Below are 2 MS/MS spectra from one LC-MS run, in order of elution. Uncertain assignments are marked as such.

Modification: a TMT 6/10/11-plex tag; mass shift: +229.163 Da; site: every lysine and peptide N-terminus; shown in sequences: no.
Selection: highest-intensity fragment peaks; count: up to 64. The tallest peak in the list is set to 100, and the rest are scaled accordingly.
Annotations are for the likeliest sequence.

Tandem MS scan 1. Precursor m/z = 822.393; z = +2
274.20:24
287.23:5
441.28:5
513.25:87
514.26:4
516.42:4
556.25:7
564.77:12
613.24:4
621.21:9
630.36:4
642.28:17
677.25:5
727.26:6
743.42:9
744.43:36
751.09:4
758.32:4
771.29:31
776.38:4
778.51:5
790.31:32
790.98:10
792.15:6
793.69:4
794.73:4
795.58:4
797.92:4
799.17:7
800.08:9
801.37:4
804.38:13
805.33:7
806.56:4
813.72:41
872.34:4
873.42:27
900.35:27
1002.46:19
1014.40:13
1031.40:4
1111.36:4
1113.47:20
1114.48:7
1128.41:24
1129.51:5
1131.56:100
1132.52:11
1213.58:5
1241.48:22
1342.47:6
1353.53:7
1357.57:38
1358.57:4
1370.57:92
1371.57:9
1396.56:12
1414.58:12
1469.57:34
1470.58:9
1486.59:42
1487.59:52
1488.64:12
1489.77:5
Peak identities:
y2 +VR	274.20
y4 +LE	516.42
y5 +N	630.36
y6 +N	744.43
y7 +E	873.42
y8 +E	1002.46
y9 +E	1131.56
y11 +ED(-h2o)	1357.57
b1 +G	287.23
b3 +ED(-h2o)	513.25
b4 +E	642.28
b5 +E	771.29
b6 +E	900.35
b7 +N	1014.40
b8 +N	1128.41
b9 +L	1241.48
b10 +E	1370.57
b11 +V	1469.57
y5-NH3	613.24
y6-NH3	727.26
y9-H2O	1113.47
b8-NH3	1111.36
b10-NH3	1353.53
a5	743.42
a6	872.34
a9	1213.58
precursor-H2O^2+	813.72
b3 isotope	514.26
b8 isotope	1129.51
y9 isotope	1132.52
y11 isotope	1358.57
b10 isotope	1371.57
b11 isotope	1470.58
Best hit: GED(-h2o)EEENNLEVR, uncertain / GE(-h2o)DEEENNLEVR, outside chance
These differ only in where the modification sits.

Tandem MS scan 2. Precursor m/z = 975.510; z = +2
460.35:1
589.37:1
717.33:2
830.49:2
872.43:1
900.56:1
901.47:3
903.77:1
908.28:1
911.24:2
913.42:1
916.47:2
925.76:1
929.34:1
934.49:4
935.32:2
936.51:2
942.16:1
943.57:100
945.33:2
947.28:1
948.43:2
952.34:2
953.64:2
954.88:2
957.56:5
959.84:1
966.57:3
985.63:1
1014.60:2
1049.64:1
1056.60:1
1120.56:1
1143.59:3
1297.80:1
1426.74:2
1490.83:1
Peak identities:
y4	460.35
y5 +E	589.37
b6	901.47
b7 +L	1014.60
b8 +E	1143.59
precursor-H2O^2+	966.57
Best hit: TQEQ(deam)LALEM(ox)AELTAR, uncertain / TQ(deam)EQLALEM(ox)AELTAR, outside chance
These differ only in where the modification sits.

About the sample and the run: In terms of species, the sample is from Homo sapiens. Proteins were digested with trypsin. Mass spectrometer: Orbitrap Fusion Lumos. Fragmentation method: CID. MS2 resolution: low (0.5 m/z tolerance).